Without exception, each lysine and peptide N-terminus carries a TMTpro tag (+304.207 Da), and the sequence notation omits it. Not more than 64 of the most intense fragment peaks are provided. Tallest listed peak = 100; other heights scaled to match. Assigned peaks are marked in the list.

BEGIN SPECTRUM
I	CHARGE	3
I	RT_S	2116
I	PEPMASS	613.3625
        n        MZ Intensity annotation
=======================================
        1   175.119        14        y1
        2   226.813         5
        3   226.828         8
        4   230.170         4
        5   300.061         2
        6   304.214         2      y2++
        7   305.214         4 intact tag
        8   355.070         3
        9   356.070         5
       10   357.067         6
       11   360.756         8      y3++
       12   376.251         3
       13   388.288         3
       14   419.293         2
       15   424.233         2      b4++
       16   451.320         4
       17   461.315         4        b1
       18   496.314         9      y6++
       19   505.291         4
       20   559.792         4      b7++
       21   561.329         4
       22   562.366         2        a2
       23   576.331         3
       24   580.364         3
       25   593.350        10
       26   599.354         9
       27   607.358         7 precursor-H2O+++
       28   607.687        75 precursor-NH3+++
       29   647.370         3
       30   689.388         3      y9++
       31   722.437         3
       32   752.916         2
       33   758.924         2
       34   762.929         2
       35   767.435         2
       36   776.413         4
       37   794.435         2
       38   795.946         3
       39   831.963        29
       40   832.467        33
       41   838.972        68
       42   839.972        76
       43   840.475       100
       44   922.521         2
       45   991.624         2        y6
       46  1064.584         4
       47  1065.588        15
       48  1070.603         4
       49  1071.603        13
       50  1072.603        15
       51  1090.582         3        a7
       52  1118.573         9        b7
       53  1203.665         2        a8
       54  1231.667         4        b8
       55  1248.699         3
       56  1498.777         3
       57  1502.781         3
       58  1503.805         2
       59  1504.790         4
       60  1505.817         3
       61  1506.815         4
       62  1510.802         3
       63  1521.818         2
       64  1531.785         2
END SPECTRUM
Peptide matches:
* REQEAAELKR (prob. 99%)
Mods: only the fixed ones; Theoretical neutral mass: 1837.0667 Da; Precursor error: -0.6 ppm; Cleavages seen: 5 of 9; Precursor neutral mass: 1837.066 Da; Order not shown by the fragments: E2-E4, A5-E7

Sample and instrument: Digested with trypsin. Instrument of acquisition: Orbitrap Fusion Lumos.